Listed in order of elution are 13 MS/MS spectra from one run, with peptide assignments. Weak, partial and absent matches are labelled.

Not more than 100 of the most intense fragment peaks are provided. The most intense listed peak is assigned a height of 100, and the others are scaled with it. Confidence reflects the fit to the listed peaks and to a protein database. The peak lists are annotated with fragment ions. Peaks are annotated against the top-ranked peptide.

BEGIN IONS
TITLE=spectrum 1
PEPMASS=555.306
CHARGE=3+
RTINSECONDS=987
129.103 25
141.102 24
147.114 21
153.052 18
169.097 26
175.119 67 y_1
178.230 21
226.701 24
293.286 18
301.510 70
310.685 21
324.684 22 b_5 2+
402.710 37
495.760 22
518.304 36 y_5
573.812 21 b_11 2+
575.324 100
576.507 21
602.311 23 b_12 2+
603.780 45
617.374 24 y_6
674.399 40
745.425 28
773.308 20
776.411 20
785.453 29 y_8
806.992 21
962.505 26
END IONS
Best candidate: (+57.02)-ISRPHGSSPAVGSAKR 0.10 / ISRPH(+57.02)GSSPAVGSAKR 0.10 / ISRPHGSSPAVGSAK(+57.02)R 0.10
Positional isomers that this scan does not fully resolve.

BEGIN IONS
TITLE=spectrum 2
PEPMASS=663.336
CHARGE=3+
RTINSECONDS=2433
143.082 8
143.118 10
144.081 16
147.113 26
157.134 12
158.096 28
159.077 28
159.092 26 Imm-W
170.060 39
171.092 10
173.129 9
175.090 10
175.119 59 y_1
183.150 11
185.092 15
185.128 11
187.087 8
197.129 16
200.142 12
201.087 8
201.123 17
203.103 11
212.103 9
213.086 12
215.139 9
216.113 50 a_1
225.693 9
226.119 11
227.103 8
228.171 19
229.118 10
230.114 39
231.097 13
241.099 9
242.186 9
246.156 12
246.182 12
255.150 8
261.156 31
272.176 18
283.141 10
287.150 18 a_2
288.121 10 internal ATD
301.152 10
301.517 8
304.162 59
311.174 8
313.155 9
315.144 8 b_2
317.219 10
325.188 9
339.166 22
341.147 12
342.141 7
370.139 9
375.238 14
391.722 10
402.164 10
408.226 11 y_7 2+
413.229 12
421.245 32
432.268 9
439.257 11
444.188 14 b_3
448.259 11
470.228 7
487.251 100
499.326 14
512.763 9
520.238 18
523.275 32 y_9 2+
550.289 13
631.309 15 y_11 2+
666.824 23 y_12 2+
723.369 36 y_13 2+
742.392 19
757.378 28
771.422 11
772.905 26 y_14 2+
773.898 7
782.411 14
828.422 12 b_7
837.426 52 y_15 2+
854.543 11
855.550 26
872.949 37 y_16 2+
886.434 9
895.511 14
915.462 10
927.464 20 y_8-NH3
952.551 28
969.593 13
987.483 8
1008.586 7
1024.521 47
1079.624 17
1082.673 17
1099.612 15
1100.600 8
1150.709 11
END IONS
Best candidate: (+57.02)-WAEVLATDTEGRAEQVR 0.85
Formula: C84H134N26O30

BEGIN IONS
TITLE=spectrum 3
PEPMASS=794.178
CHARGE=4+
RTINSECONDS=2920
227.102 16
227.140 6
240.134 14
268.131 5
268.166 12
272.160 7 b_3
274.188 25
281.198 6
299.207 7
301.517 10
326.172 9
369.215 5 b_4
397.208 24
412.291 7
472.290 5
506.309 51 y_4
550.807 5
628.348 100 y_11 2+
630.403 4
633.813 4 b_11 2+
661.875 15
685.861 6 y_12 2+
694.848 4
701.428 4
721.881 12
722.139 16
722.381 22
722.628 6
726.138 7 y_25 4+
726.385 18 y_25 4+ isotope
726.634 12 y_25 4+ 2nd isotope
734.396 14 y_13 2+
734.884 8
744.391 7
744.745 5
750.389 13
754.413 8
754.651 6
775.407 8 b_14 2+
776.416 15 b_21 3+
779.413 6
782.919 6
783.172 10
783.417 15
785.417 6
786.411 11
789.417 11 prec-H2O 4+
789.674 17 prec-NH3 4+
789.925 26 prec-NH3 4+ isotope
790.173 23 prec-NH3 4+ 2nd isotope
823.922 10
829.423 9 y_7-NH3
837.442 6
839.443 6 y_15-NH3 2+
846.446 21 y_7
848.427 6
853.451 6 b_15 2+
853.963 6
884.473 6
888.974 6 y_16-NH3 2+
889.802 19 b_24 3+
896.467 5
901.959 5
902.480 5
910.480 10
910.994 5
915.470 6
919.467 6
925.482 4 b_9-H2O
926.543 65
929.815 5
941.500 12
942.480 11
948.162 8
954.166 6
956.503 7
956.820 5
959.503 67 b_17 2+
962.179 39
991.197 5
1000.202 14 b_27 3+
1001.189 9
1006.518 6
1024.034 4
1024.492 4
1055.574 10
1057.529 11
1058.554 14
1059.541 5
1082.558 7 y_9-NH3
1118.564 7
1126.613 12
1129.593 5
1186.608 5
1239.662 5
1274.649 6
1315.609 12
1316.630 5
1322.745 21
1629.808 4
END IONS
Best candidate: SALPTTSREWHLVARPN(+0.98)GVPRPQDFALR at M+1 0.90
Formula: C141H222N44O40

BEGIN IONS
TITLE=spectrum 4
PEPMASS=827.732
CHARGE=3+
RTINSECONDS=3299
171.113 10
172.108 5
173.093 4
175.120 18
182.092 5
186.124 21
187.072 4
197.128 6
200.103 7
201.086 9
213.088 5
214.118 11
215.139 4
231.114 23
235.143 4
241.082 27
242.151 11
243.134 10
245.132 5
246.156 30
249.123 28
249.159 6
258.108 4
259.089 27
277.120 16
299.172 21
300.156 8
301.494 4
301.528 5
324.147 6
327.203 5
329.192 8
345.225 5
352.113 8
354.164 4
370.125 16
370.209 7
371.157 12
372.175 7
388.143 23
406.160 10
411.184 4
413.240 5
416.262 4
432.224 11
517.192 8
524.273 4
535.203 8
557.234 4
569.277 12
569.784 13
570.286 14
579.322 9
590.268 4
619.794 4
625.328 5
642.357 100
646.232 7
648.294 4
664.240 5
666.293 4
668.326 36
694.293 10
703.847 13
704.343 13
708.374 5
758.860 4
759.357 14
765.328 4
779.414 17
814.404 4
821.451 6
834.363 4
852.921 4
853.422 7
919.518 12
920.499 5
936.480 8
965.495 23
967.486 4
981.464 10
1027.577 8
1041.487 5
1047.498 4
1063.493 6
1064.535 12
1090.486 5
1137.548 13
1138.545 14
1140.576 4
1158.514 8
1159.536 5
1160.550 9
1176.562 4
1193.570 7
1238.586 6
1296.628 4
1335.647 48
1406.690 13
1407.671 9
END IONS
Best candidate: no peptide assigned

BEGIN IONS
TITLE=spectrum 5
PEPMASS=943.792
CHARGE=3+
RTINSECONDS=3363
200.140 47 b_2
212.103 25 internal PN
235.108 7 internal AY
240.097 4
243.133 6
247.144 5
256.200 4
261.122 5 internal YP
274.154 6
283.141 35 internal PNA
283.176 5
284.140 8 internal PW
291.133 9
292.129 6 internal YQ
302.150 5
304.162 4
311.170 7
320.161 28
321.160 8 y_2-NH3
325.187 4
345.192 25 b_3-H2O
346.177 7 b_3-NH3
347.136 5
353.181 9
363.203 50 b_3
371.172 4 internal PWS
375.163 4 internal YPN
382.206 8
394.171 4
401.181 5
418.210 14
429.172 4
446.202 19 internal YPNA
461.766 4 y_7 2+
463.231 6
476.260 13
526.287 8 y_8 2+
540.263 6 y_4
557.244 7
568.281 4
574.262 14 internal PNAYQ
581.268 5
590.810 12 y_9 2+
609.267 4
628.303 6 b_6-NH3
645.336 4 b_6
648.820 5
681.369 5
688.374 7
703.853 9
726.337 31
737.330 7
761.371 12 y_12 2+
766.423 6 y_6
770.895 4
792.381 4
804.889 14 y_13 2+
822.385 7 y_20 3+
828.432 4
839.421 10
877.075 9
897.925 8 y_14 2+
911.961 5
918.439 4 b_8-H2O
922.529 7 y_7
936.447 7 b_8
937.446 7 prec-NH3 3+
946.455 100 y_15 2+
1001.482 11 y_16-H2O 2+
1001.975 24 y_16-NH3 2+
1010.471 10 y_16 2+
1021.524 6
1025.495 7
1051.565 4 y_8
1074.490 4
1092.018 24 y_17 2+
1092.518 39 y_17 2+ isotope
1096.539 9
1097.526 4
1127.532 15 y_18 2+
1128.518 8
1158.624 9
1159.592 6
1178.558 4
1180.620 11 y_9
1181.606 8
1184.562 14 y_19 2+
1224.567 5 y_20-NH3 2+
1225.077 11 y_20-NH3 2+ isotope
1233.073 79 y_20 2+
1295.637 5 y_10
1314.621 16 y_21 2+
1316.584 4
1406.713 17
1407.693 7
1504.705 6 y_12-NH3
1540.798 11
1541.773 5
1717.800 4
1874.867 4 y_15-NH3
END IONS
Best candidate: AKYPNAYQPWSPEDEERLLAMYR at M+2 0.99
Formula: C128H187N33O38S

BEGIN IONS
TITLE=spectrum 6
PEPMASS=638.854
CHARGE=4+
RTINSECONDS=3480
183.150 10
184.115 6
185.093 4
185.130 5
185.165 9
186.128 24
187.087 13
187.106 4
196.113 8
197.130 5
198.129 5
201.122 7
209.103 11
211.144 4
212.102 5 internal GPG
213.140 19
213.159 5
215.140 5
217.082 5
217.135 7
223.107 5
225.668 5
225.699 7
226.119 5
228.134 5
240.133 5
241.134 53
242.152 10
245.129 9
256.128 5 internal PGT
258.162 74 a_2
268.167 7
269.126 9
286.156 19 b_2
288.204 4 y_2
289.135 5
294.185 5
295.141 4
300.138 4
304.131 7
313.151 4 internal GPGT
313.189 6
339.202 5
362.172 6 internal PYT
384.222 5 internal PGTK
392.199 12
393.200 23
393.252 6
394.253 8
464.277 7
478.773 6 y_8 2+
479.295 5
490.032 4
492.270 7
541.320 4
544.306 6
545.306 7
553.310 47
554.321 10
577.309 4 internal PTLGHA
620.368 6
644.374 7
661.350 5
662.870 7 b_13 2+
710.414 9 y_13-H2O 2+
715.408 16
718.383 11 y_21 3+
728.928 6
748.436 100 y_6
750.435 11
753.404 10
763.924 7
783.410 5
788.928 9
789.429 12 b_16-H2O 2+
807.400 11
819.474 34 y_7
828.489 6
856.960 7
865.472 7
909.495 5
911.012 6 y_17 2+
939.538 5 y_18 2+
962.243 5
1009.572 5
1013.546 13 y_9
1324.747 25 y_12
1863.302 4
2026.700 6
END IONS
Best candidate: WVLGSMGPGTKLPTLGHAPYTVLR at M+1 0.90
Formula: C118H187N31O30S

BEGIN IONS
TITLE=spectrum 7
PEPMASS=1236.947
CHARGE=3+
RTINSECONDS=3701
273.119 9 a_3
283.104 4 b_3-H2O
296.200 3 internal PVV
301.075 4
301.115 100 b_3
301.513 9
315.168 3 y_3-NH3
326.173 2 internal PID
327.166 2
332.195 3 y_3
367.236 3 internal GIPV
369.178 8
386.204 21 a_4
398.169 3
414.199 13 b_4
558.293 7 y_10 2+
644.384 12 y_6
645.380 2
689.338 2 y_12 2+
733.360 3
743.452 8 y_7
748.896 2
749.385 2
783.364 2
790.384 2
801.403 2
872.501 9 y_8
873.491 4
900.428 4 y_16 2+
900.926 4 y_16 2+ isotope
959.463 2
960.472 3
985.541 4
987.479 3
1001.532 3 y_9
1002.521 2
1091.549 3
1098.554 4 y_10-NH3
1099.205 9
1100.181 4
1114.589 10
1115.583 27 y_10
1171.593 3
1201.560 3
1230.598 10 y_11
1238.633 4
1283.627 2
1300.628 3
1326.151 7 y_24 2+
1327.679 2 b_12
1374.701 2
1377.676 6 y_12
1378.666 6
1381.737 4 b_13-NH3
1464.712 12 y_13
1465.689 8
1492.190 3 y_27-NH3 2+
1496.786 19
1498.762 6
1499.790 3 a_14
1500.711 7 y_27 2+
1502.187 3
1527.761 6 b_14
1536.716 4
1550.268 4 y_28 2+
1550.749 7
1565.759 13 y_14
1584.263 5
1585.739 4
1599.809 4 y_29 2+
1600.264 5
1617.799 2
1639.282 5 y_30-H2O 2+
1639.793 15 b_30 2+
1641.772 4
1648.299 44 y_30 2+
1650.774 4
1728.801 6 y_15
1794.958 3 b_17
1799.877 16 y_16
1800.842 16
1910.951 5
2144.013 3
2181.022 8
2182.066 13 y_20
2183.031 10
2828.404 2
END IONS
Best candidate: (+57.02)-DAGIPVVAYDRLAEGPIDAYTSFDNEEVGRVQGK 0.70

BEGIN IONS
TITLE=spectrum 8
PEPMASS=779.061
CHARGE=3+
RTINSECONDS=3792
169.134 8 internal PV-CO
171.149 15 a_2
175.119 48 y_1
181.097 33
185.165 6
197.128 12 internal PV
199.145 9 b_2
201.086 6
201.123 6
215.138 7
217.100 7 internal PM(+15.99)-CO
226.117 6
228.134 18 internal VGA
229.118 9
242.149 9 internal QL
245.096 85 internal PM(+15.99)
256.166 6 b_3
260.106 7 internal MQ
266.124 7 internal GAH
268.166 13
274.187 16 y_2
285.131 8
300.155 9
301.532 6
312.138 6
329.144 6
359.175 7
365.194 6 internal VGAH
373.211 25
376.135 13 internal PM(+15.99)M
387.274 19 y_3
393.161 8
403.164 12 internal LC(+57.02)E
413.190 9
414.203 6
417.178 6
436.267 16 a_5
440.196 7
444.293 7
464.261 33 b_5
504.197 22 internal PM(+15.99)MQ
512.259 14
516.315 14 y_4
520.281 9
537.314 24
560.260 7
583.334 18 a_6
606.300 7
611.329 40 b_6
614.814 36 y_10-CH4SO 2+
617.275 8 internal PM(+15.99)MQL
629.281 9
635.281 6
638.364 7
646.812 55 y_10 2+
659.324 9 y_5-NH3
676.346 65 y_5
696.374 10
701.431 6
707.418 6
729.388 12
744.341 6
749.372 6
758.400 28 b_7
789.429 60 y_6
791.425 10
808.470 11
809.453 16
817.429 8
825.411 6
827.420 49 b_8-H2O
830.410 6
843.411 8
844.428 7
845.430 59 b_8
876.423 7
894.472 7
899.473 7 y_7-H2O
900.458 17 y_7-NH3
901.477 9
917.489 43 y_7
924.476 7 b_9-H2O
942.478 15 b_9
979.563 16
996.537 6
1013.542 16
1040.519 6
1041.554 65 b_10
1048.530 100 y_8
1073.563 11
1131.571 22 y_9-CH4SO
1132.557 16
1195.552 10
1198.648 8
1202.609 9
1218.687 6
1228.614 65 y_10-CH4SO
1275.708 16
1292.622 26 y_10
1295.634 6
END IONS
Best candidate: VVGAHFFSPVPM(+15.99)MQLC(+57.02)ELVR at M+2 0.98
Formula: C105H165N27O27S3

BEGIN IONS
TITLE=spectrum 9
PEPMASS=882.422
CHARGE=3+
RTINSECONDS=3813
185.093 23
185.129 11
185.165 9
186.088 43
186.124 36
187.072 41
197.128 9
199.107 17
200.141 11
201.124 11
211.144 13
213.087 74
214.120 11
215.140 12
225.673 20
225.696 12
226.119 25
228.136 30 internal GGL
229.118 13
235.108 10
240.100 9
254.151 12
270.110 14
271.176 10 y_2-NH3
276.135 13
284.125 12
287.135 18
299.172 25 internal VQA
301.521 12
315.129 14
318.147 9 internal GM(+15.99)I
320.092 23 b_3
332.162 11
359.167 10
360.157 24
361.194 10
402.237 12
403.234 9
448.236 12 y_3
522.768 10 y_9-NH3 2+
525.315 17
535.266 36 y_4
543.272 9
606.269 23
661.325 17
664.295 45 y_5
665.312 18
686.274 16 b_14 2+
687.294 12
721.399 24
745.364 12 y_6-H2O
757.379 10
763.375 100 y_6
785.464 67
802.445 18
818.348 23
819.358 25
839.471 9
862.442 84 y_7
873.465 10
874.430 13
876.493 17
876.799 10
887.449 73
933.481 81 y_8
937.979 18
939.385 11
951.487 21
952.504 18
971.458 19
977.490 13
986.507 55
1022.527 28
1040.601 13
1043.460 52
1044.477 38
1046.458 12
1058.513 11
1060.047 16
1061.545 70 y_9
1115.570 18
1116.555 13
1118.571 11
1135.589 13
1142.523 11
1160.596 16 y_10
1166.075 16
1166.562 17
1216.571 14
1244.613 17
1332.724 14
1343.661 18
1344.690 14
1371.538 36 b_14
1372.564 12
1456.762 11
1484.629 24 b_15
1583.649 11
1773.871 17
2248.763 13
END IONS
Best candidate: DGM(+15.99)IDAAHDLSDGGLVQAVVESC(+57.02)LR at M+1 0.90
Formula: C108H178N32O41S2

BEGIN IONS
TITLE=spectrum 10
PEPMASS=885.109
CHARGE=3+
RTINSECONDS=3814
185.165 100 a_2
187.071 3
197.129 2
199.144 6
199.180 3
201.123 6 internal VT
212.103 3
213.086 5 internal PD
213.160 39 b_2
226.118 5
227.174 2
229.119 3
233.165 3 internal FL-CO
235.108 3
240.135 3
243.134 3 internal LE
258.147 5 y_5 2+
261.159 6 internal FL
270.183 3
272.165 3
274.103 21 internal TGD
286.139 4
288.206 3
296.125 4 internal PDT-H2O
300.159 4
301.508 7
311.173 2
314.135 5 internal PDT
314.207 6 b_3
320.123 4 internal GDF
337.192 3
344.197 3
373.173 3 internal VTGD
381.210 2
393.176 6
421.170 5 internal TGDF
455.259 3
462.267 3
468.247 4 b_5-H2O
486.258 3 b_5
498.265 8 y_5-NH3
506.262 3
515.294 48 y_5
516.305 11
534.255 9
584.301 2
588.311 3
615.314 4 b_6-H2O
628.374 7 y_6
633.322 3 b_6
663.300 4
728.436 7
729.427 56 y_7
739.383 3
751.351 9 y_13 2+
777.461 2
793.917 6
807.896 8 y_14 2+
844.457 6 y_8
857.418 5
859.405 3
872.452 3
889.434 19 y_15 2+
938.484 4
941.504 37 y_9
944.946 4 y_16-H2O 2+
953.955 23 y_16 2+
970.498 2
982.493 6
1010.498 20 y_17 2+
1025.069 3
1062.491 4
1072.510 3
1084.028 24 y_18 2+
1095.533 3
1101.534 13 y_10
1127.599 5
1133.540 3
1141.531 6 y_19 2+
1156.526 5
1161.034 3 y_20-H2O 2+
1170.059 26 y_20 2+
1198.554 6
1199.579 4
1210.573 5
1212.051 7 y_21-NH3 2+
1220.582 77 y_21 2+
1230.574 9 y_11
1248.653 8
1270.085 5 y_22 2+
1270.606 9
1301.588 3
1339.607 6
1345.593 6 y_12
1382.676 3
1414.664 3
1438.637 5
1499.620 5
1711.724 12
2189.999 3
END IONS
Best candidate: LVTGDFLEYLRDEC(+57.02)PDTLPTAAR at M+1 0.99
Formula: C116H182N30O39S

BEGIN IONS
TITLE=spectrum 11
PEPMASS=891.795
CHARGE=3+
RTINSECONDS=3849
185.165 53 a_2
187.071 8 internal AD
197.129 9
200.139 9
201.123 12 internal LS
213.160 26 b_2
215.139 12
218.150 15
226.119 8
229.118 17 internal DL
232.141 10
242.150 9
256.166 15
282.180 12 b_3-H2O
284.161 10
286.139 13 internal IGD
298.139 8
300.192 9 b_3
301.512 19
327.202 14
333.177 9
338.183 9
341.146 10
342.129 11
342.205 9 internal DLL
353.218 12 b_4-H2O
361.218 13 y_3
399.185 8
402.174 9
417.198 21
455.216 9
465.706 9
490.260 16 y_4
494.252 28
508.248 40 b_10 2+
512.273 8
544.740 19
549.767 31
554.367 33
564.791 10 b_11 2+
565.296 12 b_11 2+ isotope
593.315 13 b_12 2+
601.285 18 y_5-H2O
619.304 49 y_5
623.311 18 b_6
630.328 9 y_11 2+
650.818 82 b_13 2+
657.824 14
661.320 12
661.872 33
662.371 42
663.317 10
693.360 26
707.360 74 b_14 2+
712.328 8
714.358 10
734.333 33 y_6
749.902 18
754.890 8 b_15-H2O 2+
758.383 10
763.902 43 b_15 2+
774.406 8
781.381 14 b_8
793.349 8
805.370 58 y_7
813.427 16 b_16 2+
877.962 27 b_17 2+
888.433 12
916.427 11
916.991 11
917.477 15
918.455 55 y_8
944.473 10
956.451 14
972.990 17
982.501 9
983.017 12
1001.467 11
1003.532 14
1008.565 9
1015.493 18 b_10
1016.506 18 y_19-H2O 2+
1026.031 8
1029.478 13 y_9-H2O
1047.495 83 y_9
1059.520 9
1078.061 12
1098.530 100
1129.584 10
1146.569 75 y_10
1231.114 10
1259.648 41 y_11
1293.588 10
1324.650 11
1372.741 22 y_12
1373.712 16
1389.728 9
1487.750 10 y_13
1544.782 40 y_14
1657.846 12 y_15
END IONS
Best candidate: VLSAHDTGPHIGDLLVELADEESVR at M+1 0.99
Formula: C115H186N32O41

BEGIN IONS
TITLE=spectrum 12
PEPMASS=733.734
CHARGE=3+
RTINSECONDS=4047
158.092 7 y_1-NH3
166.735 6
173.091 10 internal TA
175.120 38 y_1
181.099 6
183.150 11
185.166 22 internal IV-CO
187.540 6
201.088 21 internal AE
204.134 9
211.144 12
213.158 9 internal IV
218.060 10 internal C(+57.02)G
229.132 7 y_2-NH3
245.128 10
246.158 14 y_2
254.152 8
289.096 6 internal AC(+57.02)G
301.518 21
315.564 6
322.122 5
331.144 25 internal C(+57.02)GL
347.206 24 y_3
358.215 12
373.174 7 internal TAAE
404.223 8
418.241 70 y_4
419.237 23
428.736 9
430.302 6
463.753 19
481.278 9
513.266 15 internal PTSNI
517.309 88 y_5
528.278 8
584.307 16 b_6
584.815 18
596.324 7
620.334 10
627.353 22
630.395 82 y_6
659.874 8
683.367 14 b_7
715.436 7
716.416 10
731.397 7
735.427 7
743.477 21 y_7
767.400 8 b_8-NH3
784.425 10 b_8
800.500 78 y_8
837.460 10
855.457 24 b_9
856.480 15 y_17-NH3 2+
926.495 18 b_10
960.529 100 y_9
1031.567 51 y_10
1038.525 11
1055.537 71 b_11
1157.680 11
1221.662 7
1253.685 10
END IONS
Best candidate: APTSNIVTAAELAC(+57.02)GLLVATAR 0.98
Formula: C94H163N27O31S; Peptide ends: one end was not made by the enzyme

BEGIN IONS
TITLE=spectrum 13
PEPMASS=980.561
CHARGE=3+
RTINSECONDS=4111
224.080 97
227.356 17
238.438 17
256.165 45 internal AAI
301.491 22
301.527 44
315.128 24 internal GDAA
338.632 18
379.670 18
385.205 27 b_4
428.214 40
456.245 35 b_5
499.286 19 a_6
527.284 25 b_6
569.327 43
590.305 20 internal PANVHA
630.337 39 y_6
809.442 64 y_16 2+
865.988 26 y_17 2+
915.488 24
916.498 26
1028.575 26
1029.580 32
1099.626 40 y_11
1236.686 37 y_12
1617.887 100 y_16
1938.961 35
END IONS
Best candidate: VLGDAAIIEAALALPANVHALTALPGFGPR at M+1 0.90
Formula: C135H220N36O37

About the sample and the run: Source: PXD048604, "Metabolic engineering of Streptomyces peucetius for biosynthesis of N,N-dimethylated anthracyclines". Source species: Streptomyces peucetius subsp. caesius. The peptides come from proteins digested with trypsin. Peptides were fragmented with HCD and the spectra were recorded on Q Exactive HF.